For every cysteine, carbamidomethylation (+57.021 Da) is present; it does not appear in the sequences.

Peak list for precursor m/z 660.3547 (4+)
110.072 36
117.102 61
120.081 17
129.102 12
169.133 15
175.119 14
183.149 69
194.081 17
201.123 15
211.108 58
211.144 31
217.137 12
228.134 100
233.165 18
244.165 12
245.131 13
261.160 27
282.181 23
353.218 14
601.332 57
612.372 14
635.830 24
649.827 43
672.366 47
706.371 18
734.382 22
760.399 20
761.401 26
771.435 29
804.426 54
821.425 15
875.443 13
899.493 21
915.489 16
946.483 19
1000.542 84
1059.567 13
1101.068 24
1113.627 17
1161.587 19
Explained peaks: {"y1+": 175.12, "y5+": 601.33, "y6+": 672.37, "y7+": 771.44, "y8+": 899.49, "y9+": 1000.54, "y10+": 1113.63, "y20++": 1101.07, "y20+++": 734.38, "y22+++": 804.43, "b2+": 228.13, "b2-NH3+": 211.11, "internal-PI-CO": 183.15, "internal-VT": 201.12, "internal-PI": 211.14, "internal-PIA": 282.18, "internal-PIAA": 353.22, "imm H": 110.07}
Top candidate: VQPIAATEHLAEQHITQVAPEVTR
Reliability: good
Chemical formula: C115H188N34O37
Calculated mass: 2637.3875 Da
Share of listed intensity explained: 62%
Bonds covered: 9 of 23
Source protein: Allergen (A0A0F7SHC9)
Organism: Phaffia rhodozyma
Precursor neutral mass: 2637.390 Da
Residues the ladder does not order: V1-Q2, P3-I4, A5-H14, P20-T23

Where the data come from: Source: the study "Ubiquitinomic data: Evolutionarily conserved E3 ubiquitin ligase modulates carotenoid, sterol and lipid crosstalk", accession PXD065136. Sample organism: Phaffia rhodozyma. Sample conditions: strain: CBS 6938; material: cells; time: 12 h culture; extract: K-ε-GG ubiquitin remnant peptide enrichment. The peptides come from proteins digested with trypsin. The mass spectrometer used was Q Exactive HF-X, with HCD as the fragmentation method.